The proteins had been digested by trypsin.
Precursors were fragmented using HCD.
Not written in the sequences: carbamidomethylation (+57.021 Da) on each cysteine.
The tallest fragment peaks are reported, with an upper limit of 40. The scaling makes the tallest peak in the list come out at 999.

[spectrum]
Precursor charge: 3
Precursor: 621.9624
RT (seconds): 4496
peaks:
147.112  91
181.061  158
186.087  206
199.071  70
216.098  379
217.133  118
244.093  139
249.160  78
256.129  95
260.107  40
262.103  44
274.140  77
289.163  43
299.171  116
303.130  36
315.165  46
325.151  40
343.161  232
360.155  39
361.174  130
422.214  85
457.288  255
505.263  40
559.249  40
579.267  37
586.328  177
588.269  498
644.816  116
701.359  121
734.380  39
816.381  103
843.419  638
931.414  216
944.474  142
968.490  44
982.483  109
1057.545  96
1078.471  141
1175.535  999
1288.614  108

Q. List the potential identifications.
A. SQSSSVIPFDDDEPRGK (confidence 99%)

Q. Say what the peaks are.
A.
* 1175.535 = y10
* 588.269 = y10 2+
* 216.098 = b2
* 457.288 = y4
* 931.414 = y8
* 586.328 = y5
* 1078.471 = y9
* 244.093 = internal-SSS-H2O
* 361.174 = internal-SSSV
* 701.359 = y6
* 644.816 = y11 2+
* 1288.614 = y11
* 816.381 = y7
* 256.129 = internal-SSV-H2O
* 147.112 = y1
* 274.140 = internal-SSV
* 199.071 = b2-NH3
* 262.103 = internal-SSS
* 360.155 = internal-PFD
* 579.267 = y10-H2O 2+
* 303.130 = b3